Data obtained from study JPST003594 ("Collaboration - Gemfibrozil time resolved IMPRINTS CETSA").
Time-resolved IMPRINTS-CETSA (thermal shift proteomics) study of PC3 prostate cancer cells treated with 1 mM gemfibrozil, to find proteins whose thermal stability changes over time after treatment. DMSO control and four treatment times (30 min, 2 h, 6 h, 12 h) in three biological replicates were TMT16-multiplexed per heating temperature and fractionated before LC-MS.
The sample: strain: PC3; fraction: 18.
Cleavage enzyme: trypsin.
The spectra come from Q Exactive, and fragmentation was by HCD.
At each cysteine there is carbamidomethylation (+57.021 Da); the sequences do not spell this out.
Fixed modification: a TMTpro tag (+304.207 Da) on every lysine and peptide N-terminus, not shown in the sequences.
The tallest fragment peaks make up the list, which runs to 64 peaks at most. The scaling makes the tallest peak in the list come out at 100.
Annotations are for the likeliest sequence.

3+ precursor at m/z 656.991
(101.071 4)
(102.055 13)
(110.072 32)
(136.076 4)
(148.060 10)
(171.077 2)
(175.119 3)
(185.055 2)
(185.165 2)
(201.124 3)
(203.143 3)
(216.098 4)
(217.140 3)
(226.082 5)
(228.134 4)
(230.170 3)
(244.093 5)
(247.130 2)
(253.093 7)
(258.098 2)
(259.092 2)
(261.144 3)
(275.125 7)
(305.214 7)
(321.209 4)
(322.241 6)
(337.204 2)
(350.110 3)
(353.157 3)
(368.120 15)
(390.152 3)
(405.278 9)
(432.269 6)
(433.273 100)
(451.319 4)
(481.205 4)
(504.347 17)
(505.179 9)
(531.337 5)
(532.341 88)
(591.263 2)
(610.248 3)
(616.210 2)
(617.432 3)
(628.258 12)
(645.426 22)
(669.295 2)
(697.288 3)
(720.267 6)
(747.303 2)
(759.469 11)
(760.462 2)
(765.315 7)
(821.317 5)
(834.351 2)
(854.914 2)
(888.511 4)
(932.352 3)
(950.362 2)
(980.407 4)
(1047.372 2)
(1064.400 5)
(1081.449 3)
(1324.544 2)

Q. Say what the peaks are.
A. y1+ +E 148.060; y2+ +L 261.144; y5+ +HDD 628.258; y6+ +H 765.315; y8+ +SQ 980.407; y9+ +T 1081.449; y11+ +NE 1324.544; b1+ +Q 433.273; b2+ +V 532.341; b3+ +I 645.426; b4+ +N 759.469; b5+ +E 888.511; b12++ 854.914; y5-H2O+ 610.248; y6-H2O+ 747.303; a1+ 405.278; a2+ 504.347; a3+ 617.432; int SQ 216.098; int NE-H2O 226.082; int IN 228.134; int NE 244.093; int HH-CO 247.130; int HD 253.093; int HH 275.125; int SQH 353.157; int HDD 368.120; int HHD 390.152; int HDDL 481.205; int HHDD 505.179; immonium Q 101.071; immonium E 102.055; immonium H 110.072; whole tag 305.214

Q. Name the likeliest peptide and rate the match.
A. QVINETSQHHDDLE
Assignment confidence: 99%

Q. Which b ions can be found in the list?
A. b1, b2, b3, b4, b5 and b12.

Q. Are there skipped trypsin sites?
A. None were missed.

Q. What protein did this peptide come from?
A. Vimentin (VIM, P08670), residues 453 to 466.

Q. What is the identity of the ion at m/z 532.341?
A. m/z 532.341: b2+, the first 2 residues (QV), charge 1+.